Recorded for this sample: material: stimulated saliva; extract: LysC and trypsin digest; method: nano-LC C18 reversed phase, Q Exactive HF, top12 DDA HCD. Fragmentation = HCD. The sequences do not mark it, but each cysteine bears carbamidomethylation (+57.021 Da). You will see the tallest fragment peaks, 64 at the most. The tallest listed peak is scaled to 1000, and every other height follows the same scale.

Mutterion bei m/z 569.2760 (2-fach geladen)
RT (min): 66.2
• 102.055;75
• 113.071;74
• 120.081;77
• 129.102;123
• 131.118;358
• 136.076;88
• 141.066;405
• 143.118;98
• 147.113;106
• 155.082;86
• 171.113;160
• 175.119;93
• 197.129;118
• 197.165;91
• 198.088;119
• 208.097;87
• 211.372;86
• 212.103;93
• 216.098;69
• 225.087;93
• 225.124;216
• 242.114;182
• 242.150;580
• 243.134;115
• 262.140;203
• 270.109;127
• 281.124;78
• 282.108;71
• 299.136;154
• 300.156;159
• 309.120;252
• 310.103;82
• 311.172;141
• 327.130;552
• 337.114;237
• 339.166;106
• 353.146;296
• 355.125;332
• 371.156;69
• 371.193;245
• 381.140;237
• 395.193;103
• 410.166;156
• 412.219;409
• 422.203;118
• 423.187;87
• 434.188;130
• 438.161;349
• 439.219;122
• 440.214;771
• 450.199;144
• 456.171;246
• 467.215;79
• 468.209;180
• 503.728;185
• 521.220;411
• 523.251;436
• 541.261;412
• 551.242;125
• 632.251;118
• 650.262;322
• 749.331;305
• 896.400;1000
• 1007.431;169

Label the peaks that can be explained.
y1 147.113; y2 262.140; y4 434.188; y5 521.220; y6 650.262; y7 749.331; y8 896.400; b2 242.150; y1-H2O 129.102; y6-H2O 632.251; y9-NH3 1007.431; y9-H2O++ 503.728; b2-NH3 225.124; imm. E 102.055; imm. F 120.081

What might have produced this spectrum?
IQFVESGDDK, probability 0.99

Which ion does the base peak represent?
The signal at m/z 896.400 is annotated y8: the last 8 residues (FVESGDDK), charge 1+.

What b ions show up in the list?
b2.

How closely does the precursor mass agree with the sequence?
The computed m/z is 569.2748; the error is therefore +2.2 ppm.